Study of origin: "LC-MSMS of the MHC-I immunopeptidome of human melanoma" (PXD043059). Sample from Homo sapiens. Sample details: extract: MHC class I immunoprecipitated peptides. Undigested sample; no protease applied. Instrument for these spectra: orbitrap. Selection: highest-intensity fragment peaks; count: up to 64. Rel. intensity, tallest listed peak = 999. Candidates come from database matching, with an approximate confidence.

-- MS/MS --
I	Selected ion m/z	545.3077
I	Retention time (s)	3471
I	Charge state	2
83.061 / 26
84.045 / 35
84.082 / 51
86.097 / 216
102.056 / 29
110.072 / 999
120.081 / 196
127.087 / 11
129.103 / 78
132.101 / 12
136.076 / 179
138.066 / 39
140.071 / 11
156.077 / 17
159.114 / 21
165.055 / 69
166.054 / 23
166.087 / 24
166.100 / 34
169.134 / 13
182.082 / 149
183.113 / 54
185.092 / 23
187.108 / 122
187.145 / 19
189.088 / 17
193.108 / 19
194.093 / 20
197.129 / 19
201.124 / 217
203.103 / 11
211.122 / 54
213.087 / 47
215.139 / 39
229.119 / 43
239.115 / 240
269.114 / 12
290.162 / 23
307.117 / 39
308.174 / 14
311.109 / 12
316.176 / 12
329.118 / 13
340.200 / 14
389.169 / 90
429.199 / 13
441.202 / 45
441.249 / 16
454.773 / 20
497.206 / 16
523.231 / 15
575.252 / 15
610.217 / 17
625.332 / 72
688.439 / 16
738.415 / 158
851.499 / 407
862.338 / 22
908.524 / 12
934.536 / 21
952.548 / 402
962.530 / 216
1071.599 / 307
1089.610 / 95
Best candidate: HTLNLLELH (90%)
PTMs: none
Molecular formula: C49H80N14O14
Mass error: +2.8 ppm
From protein: Chemerin-like receptor 1 (CMKLR1, Q99788)
Neutral mass: 1088.601 Da
Annotated peaks:
mz,ion
84.045,imm. E-H2O
86.097,imm. L/I
102.056,imm. E
110.072,imm. H
138.066,y1-H2O
156.077,y1
187.145,int TL-CO
197.129,int TL-H2O
211.122,a2
215.139,int TL
239.115,b2
738.415,y6
851.499,y7
934.536,b8
952.548,y8
1089.610,parent